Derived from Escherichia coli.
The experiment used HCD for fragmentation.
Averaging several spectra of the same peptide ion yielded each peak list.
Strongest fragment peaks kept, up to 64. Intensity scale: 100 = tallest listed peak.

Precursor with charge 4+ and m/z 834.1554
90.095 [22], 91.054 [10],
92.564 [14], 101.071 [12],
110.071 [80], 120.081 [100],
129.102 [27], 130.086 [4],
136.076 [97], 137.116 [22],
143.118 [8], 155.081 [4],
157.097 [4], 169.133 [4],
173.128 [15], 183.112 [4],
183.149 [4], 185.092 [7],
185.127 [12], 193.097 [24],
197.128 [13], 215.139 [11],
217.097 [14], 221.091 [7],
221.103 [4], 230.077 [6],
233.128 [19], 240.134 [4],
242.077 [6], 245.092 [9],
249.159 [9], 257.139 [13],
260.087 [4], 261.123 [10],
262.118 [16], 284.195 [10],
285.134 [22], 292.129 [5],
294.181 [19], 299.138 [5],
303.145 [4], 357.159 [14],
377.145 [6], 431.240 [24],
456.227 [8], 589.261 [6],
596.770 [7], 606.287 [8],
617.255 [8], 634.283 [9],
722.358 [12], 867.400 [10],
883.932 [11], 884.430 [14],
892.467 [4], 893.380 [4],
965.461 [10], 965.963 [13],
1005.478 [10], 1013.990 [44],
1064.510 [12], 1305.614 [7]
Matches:
1. FNDSGIVGCLTVTPYYNRPSQEGLYQHFK - fairly confident, 90%
Mods: none
Formula: C151H221N39O45S
Intensity explained: 74%
Protein's organism: Escherichia coli
Residues whose order the peaks leave open: F1-N2, S4-I6, V7-C9, L10-V12, Y16-E22, G23-L24, Y25-Q26, F28-K29
Labelled peaks:
90.095 [22] unassigned, 91.054 [10] unassigned,
92.564 [14] unassigned, 101.071 [12] Q immonium,
110.071 [80] H immonium, 120.081 [100] F immonium,
129.102 [27] y1-H2O, 130.086 [4] y1-NH3,
136.076 [97] Y immonium, 137.116 [22] unassigned,
143.118 [8] unassigned, 155.081 [4] unassigned,
157.097 [4] int. VG, 169.133 [4] unassigned,
173.128 [15] unassigned, 183.112 [4] unassigned,
183.149 [4] unassigned, 185.092 [7] int. PS,
185.127 [12] unassigned, 193.097 [24] unassigned,
197.128 [13] int. LT-H2O, 215.139 [11] int. LT,
217.097 [14] int. CL, 221.091 [7] unassigned,
221.103 [4] unassigned, 230.077 [6] int. ND,
233.128 [19] int. PY-CO, 240.134 [4] unassigned,
242.077 [6] int. DSG-H2O, 245.092 [9] b2-NH3,
249.159 [9] unassigned, 257.139 [13] int. HF-CO,
260.087 [4] int. DSG, 261.123 [10] int. PY,
262.118 [16] b2, 284.195 [10] unassigned,
285.134 [22] int. HF, 292.129 [5] int. YQ,
294.181 [19] y2, 299.138 [5] unassigned,
303.145 [4] unassigned, 357.159 [14] unassigned,
377.145 [6] b3, 431.240 [24] y3,
456.227 [8] unassigned, 589.261 [6] unassigned,
596.770 [7] unassigned, 606.287 [8] a6,
617.255 [8] b6-NH3, 634.283 [9] b6,
722.358 [12] y5, 867.400 [10] unassigned,
883.932 [11] y14++, 884.430 [14] y14++ 13C,
892.467 [4] y7, 893.380 [4] b9,
965.461 [10] y15++, 965.963 [13] y15++ 13C,
1005.478 [10] y16-NH3++, 1013.990 [44] y16++,
1064.510 [12] y17++, 1305.614 [7] unassigned